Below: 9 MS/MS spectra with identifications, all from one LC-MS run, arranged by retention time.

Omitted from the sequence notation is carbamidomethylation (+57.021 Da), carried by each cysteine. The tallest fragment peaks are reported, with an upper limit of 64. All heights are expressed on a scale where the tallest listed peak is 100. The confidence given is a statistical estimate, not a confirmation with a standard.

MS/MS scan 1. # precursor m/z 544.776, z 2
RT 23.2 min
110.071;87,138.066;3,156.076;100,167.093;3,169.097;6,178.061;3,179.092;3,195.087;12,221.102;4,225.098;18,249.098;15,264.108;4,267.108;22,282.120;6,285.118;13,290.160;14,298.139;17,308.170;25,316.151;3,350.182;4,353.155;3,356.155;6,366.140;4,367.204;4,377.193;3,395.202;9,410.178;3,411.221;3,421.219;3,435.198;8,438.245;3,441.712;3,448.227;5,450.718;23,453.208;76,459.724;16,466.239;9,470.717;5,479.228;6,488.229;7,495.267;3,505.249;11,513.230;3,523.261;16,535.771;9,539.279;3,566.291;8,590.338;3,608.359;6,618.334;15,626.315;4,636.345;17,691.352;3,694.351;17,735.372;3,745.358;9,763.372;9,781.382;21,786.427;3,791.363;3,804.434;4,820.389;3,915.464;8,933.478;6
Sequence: LGHSGALPAEH
Estimated confidence: 99%
Modifications: none | Neutral mass: 1087.537 Da
Interpreted peaks: immonium H 110.071; y1-H2O 138.066; y1 156.076; int. GH-CO 167.093; int. PA 169.097; int. GH 195.087; int. HS 225.098; int. GHS-H2O 264.108; y2-H2O 267.108; int. GHS 282.120; y2 285.118; b3-H2O 290.160; int. PAE 298.139; b3 308.170; int. HSGA 353.155; y3 356.155; b8 2+ 367.204; b4-H2O 377.193; b4 395.202; int. LPAE 411.221; y4-H2O 435.198; y9-H2O 2+ 450.718; y4 453.208; y9 2+ 459.724; y10-H2O 2+ 479.228; y10 2+ 488.229; a6 495.267; b6-H2O 505.249; b6 523.261; p-H2O 2+ 535.771; y5 566.291; b7-H2O 618.334; b7 636.345; y7 694.351; y8-H2O 763.372; y8 781.382; b9-H2O 786.427; b9 804.434; b10-H2O 915.464; b10 933.478

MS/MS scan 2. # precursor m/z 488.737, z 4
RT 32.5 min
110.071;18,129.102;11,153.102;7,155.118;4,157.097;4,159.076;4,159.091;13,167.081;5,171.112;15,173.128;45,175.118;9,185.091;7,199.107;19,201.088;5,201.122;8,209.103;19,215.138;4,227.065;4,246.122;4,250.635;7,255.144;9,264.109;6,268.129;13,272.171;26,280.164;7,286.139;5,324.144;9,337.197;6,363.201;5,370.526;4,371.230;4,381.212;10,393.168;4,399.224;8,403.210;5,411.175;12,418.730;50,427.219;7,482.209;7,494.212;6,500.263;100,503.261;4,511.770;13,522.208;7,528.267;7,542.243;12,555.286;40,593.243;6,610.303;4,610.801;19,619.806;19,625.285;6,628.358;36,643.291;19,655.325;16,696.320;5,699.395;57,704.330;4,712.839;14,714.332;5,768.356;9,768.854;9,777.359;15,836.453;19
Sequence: TPSIEDAESWHAKPMPR
Estimated confidence: 98%
Modifications: none | Neutral mass: 1950.919 Da
Interpreted peaks: immonium H 110.071; int. PS-CO 157.097; immonium W 159.091; int. PS-H2O 167.081; a2 171.112; int. SI-CO 173.128; y1 175.118; int. PS 185.091; b2 199.107; int. AE 201.088; int. SI 201.122; int. HA 209.103; y4 2+ 250.635; y2-NH3 255.144; b3-H2O 268.129; y2 272.171; b3 286.139; int. WH 324.144; int. HAK 337.197; y9 3+ 370.526; a4 371.230; b4-H2O 381.212; int. SWH-H2O 393.168; b4 399.224; y3 403.210; int. SWH 411.175; y7 2+ 418.730; int. PSIE 427.219; y4 500.263; y8-NH3 2+ 503.261; y8 2+ 511.770; b5 528.267; int. PSIED 542.243; y9 2+ 555.286; y10-H2O 2+ 610.801; y10 2+ 619.806; b6-H2O 625.285; y5 628.358; b6 643.291; y11 2+ 655.325; b7-H2O 696.320; y6 699.395; y12-NH3 2+ 704.330; y12 2+ 712.839; b7 714.332; y13-H2O 2+ 768.356; y13-H2O 2+ isotope 768.854; y13 2+ 777.359; y7 836.453

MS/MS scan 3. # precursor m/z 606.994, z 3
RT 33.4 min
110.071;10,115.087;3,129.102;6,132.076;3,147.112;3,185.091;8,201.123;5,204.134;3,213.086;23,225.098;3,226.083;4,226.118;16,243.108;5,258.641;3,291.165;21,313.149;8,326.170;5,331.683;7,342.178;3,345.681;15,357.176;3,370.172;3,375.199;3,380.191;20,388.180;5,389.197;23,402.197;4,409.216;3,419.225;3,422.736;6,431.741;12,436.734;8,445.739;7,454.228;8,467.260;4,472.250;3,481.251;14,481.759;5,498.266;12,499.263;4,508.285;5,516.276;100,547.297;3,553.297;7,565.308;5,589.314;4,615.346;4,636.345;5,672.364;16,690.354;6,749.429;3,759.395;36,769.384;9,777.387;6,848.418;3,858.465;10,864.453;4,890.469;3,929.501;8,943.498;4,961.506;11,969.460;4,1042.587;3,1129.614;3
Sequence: PDIQVHSLAVSGVPQSGK
Estimated confidence: 99%
Modifications: none | Neutral mass: 1817.960 Da
Interpreted peaks: immonium H 110.071; y1-H2O 129.102; y1 147.112; a2 185.091; int. SL 201.123; y2 204.134; b2 213.086; int. HS 225.098; int. PQ 226.118; y5 2+ 258.641; y3 291.165; int. PQS 313.149; b3 326.170; b6 2+ 345.681; int. DIQ 357.176; int. PQSG 370.172; b7-H2O 2+ 380.191; b7 2+ 389.197; y4-NH3 402.197; int. HSLA 409.216; y4 419.225; b8-H2O 2+ 436.734; b8 2+ 445.739; b4 454.228; b9-H2O 2+ 472.250; y5-H2O 498.266; y5 516.276; b5 553.297; y12 2+ 565.308; y6 615.346; y7 672.364; b6 690.354; y8 759.395; b7 777.387; y9 858.465; b8 890.469; y10 929.501; b9-H2O 943.498; b9 961.506; y11 1042.587; y12 1129.614

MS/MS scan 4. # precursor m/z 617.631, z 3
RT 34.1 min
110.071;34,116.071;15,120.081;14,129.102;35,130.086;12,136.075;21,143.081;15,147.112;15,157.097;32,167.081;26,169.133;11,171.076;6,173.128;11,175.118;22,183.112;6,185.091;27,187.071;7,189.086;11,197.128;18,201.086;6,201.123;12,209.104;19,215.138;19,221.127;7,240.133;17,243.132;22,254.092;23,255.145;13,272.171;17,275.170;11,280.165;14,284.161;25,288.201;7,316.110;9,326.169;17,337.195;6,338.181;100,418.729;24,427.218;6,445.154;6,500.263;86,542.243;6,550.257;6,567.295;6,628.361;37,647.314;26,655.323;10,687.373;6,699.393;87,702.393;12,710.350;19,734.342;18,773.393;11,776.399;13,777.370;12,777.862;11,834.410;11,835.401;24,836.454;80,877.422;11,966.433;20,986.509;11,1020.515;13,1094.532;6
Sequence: PSIEDAESWHAKPMPR
Estimated confidence: 99%
Modifications: none | Neutral mass: 1849.871 Da
Interpreted peaks: immonium H 110.071; a2 157.097; b2-H2O 167.081; int. SI-CO 173.128; y1 175.118; int. SI-H2O 183.112; b2 185.091; int. DA 187.071; int. AE 201.086; int. SI 201.123; int. HA 209.104; int. IE-CO 215.138; int. IE 243.132; y2-NH3 255.145; y2 272.171; b3-H2O 280.165; int. EDA 316.110; int. HAK 337.195; y7 2+ 418.729; b4 427.218; int. EDAE 445.154; y4 500.263; b5 542.243; y5 628.361; y11 2+ 655.323; y6 699.393; y13 2+ 777.370; y7 836.454; y15 2+ 877.422

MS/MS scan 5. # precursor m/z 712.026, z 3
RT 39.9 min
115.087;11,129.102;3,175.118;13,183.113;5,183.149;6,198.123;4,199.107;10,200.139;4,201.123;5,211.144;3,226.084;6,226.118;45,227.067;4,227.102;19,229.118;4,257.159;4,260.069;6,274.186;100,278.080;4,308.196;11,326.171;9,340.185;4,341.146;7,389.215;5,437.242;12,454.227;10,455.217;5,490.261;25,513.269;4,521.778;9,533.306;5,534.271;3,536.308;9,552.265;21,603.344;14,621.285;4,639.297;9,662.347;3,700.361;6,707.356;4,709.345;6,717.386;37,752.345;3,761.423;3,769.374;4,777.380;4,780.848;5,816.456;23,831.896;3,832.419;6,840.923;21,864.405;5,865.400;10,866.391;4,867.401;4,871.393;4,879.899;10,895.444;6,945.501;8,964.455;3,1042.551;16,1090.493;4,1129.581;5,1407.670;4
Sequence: LDPQPPIEDSPEVNITDVR
Estimated confidence: 99%
Modifications: none | Neutral mass: 2133.056 Da
Interpreted peaks: y1 175.118; int. PI-CO 183.149; int. PQ-CO 198.123; int. PE-CO 199.107; a2 201.123; int. PI 211.144; int. PQ 226.118; int. PE 227.102; b2 229.118; y2-NH3 257.159; y2 274.186; int. PPI 308.196; b3 326.171; int. PIE 340.185; int. DPQ 341.146; y3 389.215; int. PPIE 437.242; b4 454.227; y4 490.261; y9-NH3 2+ 513.269; y9 2+ 521.778; int. PQPPI 533.306; int. PPIED 552.265; y5 603.344; int. PPIEDS 639.297; int. PQPPIE 662.347; y6-NH3 700.361; y6 717.386; b7 761.423; y7 816.456; y15 2+ 840.923; y8 945.501; y9 1042.551; y10 1129.581

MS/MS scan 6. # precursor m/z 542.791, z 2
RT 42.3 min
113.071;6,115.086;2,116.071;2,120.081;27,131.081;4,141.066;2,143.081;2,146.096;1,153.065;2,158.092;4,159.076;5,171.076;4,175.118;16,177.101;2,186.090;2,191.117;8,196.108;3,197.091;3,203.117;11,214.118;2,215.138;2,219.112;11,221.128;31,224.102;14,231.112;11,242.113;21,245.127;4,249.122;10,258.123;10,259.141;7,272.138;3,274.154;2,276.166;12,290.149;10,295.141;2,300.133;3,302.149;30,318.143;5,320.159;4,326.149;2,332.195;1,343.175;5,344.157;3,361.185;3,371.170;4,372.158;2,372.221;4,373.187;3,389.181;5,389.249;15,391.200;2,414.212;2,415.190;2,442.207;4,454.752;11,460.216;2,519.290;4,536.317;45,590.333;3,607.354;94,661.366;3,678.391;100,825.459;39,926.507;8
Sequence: ASTFAAFLTR
Estimated confidence: 99%
Modifications: none | Neutral mass: 1083.567 Da
Interpreted peaks: int. AA-CO 115.086; immonium F 120.081; a2 131.081; b2-H2O 141.066; int. AA 143.081; y1-NH3 158.092; b2 159.076; y1 175.118; int. FA-CO 191.117; int. LT 215.138; int. FA 219.112; int. TF-CO 221.128; int. TF-H2O 231.112; b3-H2O 242.113; int. TF 249.122; y2-NH3 259.141; y2 276.166; int. FAA 290.149; int. TFA-H2O 302.149; int. TFA 320.159; int. AFL 332.195; y3-NH3 372.221; b4-H2O 389.181; y3 389.249; y8-H2O 2+ 454.752; b5-H2O 460.216; y4-NH3 519.290; y4 536.317; y5-NH3 590.333; y5 607.354; y6-NH3 661.366; y6 678.391; y7 825.459; y8 926.507

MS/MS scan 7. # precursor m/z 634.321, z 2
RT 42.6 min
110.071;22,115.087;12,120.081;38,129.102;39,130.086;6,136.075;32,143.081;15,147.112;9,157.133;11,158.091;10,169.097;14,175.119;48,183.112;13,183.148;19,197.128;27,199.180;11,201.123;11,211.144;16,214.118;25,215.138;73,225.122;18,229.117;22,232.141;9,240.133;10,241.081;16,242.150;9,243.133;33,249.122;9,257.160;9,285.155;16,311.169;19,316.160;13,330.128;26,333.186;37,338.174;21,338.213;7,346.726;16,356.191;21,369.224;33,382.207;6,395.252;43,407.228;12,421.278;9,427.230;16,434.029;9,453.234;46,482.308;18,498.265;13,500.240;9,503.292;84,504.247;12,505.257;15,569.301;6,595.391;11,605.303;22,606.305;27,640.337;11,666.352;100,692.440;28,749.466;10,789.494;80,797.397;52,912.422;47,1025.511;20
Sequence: ELLDMYGISAR
Estimated confidence: 99%
Modifications: none | Neutral mass: 1266.627 Da
Interpreted peaks: immonium Y 136.075; y1-NH3 158.091; y1 175.119; int. IS-H2O 183.112; int. IS 201.123; a2 215.138; b2-H2O 225.122; int. LD 229.117; b2 243.133; y3-NH3 316.160; y3 333.186; b4-H2O 453.234; y5 503.292; y9-H2O 2+ 504.247; y6 666.352; y7 797.397; y8 912.422; y9 1025.511

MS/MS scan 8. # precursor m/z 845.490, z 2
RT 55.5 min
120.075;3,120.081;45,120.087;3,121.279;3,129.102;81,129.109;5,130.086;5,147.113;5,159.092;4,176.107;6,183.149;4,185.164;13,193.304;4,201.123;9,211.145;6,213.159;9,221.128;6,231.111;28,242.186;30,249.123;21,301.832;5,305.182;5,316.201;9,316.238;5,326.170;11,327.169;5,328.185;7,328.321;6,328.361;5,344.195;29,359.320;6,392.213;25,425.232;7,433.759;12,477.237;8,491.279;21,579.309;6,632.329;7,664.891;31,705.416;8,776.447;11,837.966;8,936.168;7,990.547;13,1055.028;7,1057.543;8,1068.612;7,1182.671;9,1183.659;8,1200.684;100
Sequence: FTIKPLDVATIVSSAK
Estimated confidence: 99%
Modifications: none | Neutral mass: 1688.965 Da
Interpreted peaks: immonium F 120.081; y1-H2O 129.102; y1-NH3 130.086; y1 147.113; int. PL-CO 183.149; int. IV-CO 185.164; y2-NH3 201.123; int. PL 211.145; int. IV 213.159; a2 221.128; b2-H2O 231.111; int. IK 242.186; b2 249.123; y3 305.182; int. PLD 326.170; int. LDV 328.185; b3-H2O 344.195; y4 392.213; y5 491.279; y13 2+ 664.891; y7 705.416; y8 776.447; y10 990.547; b10-H2O 1068.612; b11-NH3 1182.671; y12-NH3 1183.659; y12 1200.684

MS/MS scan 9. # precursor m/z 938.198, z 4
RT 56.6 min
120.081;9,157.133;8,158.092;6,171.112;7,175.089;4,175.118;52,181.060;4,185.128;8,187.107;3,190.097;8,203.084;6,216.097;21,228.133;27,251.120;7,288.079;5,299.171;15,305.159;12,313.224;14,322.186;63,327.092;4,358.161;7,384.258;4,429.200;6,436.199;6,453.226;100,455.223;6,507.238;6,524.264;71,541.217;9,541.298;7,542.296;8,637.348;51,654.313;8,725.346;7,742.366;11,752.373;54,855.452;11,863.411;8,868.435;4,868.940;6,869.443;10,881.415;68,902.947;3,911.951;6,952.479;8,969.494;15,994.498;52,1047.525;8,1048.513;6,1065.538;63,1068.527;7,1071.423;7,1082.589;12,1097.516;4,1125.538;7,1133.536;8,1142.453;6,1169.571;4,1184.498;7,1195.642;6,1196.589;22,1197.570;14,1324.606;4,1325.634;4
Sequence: GAISQANINLIGSHCGVSTGEDGVSQMALEDLAMFR selected as M+1
Estimated confidence: 90%
Modifications: only the fixed ones | Neutral mass: 3748.763 Da (M+1 peak)
Interpreted peaks: immonium F 120.081; int. AI-CO 157.133; y1-NH3 158.092; int. IG 171.112; int. MA-CO 175.089; y1 175.118; int. AI 185.128; int. VS 187.107; int. MA 203.084; int. SQ 216.097; int. NI 228.133; int. ANI 299.171; y2-NH3 305.159; y2 322.186; int. LED 358.161; int. ALED 429.200; y3-NH3 436.199; y3 453.226; y4-NH3 507.238; y4 524.264; y5 637.348; y11-NH3 2+ 654.313; y6 752.373; y7-H2O 863.411; b9 869.443; y7 881.415; y8 994.498; y9-H2O 1047.525; y9-NH3 1048.513; y9 1065.538

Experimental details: The origin of the sample is Homo sapiens. The experiment used HCD for fragmentation.